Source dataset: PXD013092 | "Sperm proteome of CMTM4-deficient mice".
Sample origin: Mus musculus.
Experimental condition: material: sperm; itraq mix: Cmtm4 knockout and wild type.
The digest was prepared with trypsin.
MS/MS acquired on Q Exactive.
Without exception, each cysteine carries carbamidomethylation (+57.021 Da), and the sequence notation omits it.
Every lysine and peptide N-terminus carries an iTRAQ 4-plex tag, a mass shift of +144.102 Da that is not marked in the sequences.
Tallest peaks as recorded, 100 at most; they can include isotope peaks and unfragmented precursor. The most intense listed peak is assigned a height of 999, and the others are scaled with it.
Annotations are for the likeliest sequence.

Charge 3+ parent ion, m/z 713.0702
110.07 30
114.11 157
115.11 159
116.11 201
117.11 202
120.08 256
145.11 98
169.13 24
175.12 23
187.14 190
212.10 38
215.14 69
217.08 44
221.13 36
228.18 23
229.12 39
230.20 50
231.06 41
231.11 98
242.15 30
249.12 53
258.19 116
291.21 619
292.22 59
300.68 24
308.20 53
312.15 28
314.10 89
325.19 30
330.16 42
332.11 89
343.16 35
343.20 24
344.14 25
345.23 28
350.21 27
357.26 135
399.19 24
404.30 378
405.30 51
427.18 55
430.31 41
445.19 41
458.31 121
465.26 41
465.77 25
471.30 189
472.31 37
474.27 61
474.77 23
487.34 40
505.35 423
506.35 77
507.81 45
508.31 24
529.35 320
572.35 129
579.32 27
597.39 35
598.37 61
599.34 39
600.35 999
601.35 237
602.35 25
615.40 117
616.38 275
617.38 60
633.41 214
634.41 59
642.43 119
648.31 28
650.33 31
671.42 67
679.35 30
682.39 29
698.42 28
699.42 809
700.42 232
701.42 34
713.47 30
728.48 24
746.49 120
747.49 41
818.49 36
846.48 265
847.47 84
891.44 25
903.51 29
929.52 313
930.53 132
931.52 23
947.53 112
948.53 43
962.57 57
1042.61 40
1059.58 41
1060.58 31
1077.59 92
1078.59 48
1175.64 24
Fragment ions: 291.21: y1 +K; 404.30: y2 +L; 505.35: y3 +T; 633.41: y4 +Q; 746.49: y5 +L; 962.57: y7 +DT; 1077.59: y8 +D; 258.19: b1 +L; 357.26: b2 +V; 471.30: b3 +N; 600.35: b4 +E; 699.42: b5 +V; 846.48: b6 +F; 947.53: b7 +T; 1175.64: b9 +ID; 487.34: y3-H2O; 615.40: y4-H2O; 616.38: y4-NH3; 308.20: y4-H2O++; 728.48: y5-H2O; 1059.58: y8-H2O; 682.39: b5-NH3; 929.52: b7-H2O; 1042.61: b8-H2O; 230.20: a1; 572.35: a4; 671.42: a5; 818.49: a6; 187.14: internal-TI-CO; 215.14: internal-TI; 217.08: internal-DT; 221.13: internal-FT-CO; 229.12: internal-EV; 231.06: internal-DD; 231.11: internal-FT-H2O; 242.15: internal-LQ; 249.12: internal-FT; 314.10: internal-DDT-H2O; 325.19: internal-TLQ-H2O; 332.11: internal-DDT; 343.16: internal-VNE; 343.20: internal-TLQ; 344.14: internal-IDD; 445.19: internal-TIDD; 120.08: Imm-F; 145.11: whole tag; 114.11: reporter ion; 115.11: reporter ion; 116.11: reporter ion; 117.11: reporter ion; 292.22: y1 M+1; 405.30: y2 M+1; 472.31: b3 M+1; 506.35: y3 M+1; 601.35: b4 M+1; 602.35: b4 M+2; 617.38: y4-NH3 M+1; 634.41: y4 M+1; 700.42: b5 M+1; 701.42: b5 M+2; 747.49: y5 M+1; 930.53: b7-H2O M+1; 931.52: b7-H2O M+2; 948.53: b7 M+1; 1060.58: y8-H2O M+1; 1078.59: y8 M+1
Proposed peptides:
1. LVNEVFTIDDTLQTLK: 99%
Modifications: only the fixed ones; Calculated monoisotopic mass: 2136.1922 Da; Precursor mass error: -1.6 ppm; Matched intensity: 85%; Cleavages seen: 14 of 15; Organism: Mus musculus